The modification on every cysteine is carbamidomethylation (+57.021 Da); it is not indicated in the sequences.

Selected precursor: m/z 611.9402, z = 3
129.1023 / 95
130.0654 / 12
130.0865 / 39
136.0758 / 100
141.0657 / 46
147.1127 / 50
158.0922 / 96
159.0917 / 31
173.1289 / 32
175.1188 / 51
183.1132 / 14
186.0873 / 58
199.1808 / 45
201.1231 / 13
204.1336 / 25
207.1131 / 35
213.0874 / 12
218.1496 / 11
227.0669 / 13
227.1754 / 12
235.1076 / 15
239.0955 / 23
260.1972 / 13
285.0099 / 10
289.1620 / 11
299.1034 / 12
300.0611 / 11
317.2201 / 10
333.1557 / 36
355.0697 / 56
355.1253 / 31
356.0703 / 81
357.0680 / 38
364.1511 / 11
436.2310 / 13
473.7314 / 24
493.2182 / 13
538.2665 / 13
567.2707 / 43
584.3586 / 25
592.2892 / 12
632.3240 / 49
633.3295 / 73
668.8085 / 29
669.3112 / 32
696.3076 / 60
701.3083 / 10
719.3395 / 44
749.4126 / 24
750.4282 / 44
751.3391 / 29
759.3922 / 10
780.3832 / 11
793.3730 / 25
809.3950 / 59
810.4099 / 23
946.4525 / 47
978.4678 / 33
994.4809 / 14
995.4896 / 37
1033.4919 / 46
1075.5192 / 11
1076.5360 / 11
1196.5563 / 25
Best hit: NAFTGM(ox)YSHLEMFGGR
ID confidence: 99%
Mods: oxidation on M6 | Elemental formula: C80H116N22O24S2 | Share of listed intensity explained: 34% | Backbone bonds with an ion: 11 of 15 | Taxon: Dreissena polymorpha | Observed mass: 1832.799 Da
Annotation:
129.1023 / 95 "none"
130.0654 / 12 "none"
130.0865 / 39 "none"
136.0758 / 100 "immonium Y"
141.0657 / 46 "none"
147.1127 / 50 "none"
158.0922 / 96 "a2"
159.0917 / 31 "none"
173.1289 / 32 "none"
175.1188 / 51 "y1"
183.1132 / 14 "none"
186.0873 / 58 "b2"
199.1808 / 45 "none"
201.1231 / 13 "none"
204.1336 / 25 "none"
207.1131 / 35 "none"
213.0874 / 12 "none"
218.1496 / 11 "none"
227.0669 / 13 "none"
227.1754 / 12 "none"
235.1076 / 15 "none"
239.0955 / 23 "none"
260.1972 / 13 "none"
285.0099 / 10 "none"
289.1620 / 11 "y3"
299.1034 / 12 "none"
300.0611 / 11 "none"
317.2201 / 10 "none"
333.1557 / 36 "b3"
355.0697 / 56 "none"
355.1253 / 31 "none"
356.0703 / 81 "none"
357.0680 / 38 "none"
364.1511 / 11 "none"
436.2310 / 13 "y4"
473.7314 / 24 "y8²⁺"
493.2182 / 13 "none"
538.2665 / 13 "none"
567.2707 / 43 "y5"
584.3586 / 25 "none"
592.2892 / 12 "none"
632.3240 / 49 "none"
633.3295 / 73 "none"
668.8085 / 29 "none"
669.3112 / 32 "none"
696.3076 / 60 "y6"
701.3083 / 10 "none"
719.3395 / 44 "none"
749.4126 / 24 "none"
750.4282 / 44 "none"
751.3391 / 29 "y13²⁺"
759.3922 / 10 "none"
780.3832 / 11 "none"
793.3730 / 25 "none"
809.3950 / 59 "y7"
810.4099 / 23 "none"
946.4525 / 47 "y8"
978.4678 / 33 "none"
994.4809 / 14 "none"
995.4896 / 37 "none"
1033.4919 / 46 "y9"
1075.5192 / 11 "none"
1076.5360 / 11 "none"
1196.5563 / 25 "y10"

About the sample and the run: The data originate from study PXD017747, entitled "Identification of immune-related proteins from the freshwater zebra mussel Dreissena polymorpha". Biological source: Dreissena polymorpha. The proteins underwent trypsin digestion. The data come from Q Exactive HF.